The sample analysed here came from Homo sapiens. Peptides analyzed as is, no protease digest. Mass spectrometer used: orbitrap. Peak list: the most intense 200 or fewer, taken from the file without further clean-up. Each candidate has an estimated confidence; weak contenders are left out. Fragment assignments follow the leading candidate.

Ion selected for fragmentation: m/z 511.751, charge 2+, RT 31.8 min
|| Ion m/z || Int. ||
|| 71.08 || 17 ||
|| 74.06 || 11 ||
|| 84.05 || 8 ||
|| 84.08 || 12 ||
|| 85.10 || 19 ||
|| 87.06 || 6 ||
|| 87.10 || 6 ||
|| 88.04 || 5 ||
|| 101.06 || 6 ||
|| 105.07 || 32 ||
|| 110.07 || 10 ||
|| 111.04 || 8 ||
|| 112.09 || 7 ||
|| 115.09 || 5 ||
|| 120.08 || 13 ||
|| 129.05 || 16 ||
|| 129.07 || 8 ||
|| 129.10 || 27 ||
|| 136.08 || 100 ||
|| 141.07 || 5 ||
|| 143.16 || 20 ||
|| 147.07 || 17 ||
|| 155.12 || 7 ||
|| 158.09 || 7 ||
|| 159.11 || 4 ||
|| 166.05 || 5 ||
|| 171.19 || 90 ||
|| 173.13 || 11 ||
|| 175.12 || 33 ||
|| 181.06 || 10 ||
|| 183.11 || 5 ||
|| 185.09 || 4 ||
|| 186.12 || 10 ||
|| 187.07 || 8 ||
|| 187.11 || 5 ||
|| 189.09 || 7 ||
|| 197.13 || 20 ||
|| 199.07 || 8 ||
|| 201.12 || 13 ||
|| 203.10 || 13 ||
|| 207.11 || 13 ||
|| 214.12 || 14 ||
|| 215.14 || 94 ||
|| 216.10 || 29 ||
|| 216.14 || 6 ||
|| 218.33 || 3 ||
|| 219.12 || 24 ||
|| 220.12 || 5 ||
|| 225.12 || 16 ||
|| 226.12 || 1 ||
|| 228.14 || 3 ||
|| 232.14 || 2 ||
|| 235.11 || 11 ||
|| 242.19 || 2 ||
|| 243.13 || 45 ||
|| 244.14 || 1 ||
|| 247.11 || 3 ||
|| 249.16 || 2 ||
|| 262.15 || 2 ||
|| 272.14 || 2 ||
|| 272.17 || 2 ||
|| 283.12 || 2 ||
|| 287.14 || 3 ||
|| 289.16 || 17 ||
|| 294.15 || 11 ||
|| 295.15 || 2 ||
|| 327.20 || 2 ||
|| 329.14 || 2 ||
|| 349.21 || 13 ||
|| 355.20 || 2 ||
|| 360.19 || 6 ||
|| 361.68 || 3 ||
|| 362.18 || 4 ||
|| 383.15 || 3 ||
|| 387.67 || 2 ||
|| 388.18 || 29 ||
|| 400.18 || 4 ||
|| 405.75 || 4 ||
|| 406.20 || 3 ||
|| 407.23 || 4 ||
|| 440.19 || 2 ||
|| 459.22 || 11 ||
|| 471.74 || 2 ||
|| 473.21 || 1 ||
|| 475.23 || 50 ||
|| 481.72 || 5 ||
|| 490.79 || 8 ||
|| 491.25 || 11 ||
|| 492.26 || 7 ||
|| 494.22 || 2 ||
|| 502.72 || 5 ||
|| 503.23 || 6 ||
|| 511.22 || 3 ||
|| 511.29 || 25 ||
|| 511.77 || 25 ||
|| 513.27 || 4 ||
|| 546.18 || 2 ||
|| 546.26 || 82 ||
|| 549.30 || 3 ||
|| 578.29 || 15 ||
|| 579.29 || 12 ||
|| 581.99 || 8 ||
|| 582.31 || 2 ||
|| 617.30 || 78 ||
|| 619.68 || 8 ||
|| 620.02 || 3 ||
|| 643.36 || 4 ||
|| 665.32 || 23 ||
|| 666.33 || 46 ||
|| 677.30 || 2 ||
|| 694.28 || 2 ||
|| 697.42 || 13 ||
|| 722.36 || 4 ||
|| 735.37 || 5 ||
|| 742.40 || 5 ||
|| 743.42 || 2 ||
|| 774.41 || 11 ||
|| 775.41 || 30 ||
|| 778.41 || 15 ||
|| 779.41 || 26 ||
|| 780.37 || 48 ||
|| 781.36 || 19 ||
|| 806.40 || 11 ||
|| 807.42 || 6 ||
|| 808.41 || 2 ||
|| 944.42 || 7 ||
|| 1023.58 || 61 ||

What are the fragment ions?
175.12 is y1+ | 289.16 is y2+ | 475.23 is y4+ | 546.26 is y5+ | 617.30 is y6+ | 780.37 is y7+ | 243.13 is b2+ | 406.20 is b3+ | 158.09 is y1-NH3+ | 272.14 is y2-NH3+ | 225.12 is b2-H2O+ | 388.18 is b3-H2O+ | 459.22 is b4-H2O+ | 215.14 is a2+ | 503.23 is prec-NH3++ | 84.05 is imm E-H2O | 87.06 is imm N | 112.09 is imm R-NH3 | 136.08 is imm Y | 216.14 is a2+ isotope | 244.14 is b2+ isotope

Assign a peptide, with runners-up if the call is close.
* ELYAAGENR (secure)

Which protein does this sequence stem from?
Annexin A11 (ANXA11, P50995), residues 363 to 371.

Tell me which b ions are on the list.
b2 and b3.